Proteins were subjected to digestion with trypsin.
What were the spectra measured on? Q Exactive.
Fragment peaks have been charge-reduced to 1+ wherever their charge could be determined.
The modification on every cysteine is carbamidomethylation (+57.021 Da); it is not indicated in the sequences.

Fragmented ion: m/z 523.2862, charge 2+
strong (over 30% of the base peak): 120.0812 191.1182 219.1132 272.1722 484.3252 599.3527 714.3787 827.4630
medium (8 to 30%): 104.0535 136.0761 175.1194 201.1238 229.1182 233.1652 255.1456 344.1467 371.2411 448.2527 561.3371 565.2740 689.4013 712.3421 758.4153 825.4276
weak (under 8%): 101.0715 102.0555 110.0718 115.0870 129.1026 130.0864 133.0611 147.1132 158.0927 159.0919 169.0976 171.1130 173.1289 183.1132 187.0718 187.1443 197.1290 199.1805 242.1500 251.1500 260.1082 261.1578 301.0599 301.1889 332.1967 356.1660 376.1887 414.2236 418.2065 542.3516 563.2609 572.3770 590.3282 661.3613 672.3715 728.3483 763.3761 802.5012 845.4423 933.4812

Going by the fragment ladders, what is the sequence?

The 2+ precursor at m/z 523.2862 corresponds to a neutral mass of 1044.558 Da.

y series (read from the C-terminus; start 19.018, water plus a proton):
y1 175.1194: +156.1016 = R
y2 272.1722: +97.0528 = P
y3 371.2411: +99.0689 = V
y4 484.3252: +113.0841 = L/I
y5 599.3527: +115.0275 = D
y6 714.3787: +115.0260 = D
y7 827.4630: +113.0843 = L/I
Delta (MH+ - last y): 218.10 = a gap (could be A + F, in either order)

From a start of one proton (1.007), the b ions read from the N-terminal end:
b2 219.1132: +218.1059 = a gap (could be A + F, in either order)
b3 332.1967: +113.0835 = L/I

Reading, N- to C-terminus: [gap 218.1059]LDDLVPR (unresolved stretches are given as masses). I and L are not distinguished.

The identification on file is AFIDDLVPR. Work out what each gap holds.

AF accounts for the 218.1059 gap (calc. 218.106).
Whole peptide: calculated 1044.560 Da, measured 1044.558.

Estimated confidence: 99%
Interpreted peaks: imm F = 120.0812, y(1)-NH3 = 158.0927, y(1) = 175.1194, a(2) = 191.1182, VP internal = 197.1290, ID-CO internal = 201.1238, b(2) = 219.1132, ID internal = 229.1182, FI-CO internal = 233.1652, y(2)-NH3 = 255.1456, FI internal = 261.1578, y(2) = 272.1722, b(3) = 332.1967, IDD internal = 344.1467, y(3) = 371.2411, FID internal = 376.1887, y(4) = 484.3252, y(5) = 599.3527, y(6) = 714.3787, y(7) = 827.4630